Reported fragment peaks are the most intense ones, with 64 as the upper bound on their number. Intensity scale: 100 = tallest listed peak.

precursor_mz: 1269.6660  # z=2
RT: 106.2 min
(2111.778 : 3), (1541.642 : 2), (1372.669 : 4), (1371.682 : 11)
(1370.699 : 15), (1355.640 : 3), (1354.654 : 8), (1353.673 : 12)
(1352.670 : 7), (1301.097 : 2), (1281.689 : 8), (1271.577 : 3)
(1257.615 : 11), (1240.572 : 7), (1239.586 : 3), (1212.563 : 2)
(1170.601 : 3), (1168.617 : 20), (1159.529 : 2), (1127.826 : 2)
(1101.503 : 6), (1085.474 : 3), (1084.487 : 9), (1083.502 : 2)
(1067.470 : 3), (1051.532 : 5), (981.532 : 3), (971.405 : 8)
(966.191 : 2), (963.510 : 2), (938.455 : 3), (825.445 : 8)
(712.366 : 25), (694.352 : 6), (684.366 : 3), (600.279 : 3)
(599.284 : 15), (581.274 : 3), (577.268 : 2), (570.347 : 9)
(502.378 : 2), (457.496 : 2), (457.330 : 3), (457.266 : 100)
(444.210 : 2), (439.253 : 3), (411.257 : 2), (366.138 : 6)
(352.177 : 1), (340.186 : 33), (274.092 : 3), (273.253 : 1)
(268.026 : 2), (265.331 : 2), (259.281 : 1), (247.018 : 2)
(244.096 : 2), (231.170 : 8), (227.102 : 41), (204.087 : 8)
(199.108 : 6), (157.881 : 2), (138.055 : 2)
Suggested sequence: QDSLSSQNQLGVLPLSWDIPELV (confidence 90%)
Mods: none
Chemical formula: C113H180N28O38
Calculated mass: 2537.3013 Da
Precursor mass error: +6.3 ppm
Share of listed intensity explained: 74%
Cleavages seen: 8 of 22
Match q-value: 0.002
Organism: Homo sapiens
Peptide ends: one end was not made by the enzyme
Labelled peaks: y2 (231.17), y4 (457.27), y5 (570.35), y10 (1168.62), y11 (1281.69), b2 (244.10), b4 (444.21), b10 (1101.50), b12 (1257.62), b13 (1370.70), y4-18 (439.25), b9-17 (971.41), b10-18 (1083.50), b10-17 (1084.49), b12-18 (1239.59), b12-17 (1240.57), b13-18 (1352.67), b13-17 (1353.67), int. PE-28 (199.11), int. PE (227.10), int. IPE (340.19), int. LPLS (411.26), int. PLSWD (599.28), int. PLSWDI (712.37)

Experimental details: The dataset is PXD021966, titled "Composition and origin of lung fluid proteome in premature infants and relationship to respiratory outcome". The analysed material came from Homo sapiens. Global proteomics of tracheal aspirate and plasma from intubated extremely premature infants with lung injury, to find the composition and origin of lung fluid proteins and candidate biomarkers of later respiratory outcome. This deposit contains tracheal aspirate and plasma runs from different infants. Sample conditions: material: tracheal aspirate; clinical group: intubated premature infant with lung injury. Digestion of the proteins employed trypsin. Spectra were recorded on Q Exactive using HCD fragmentation.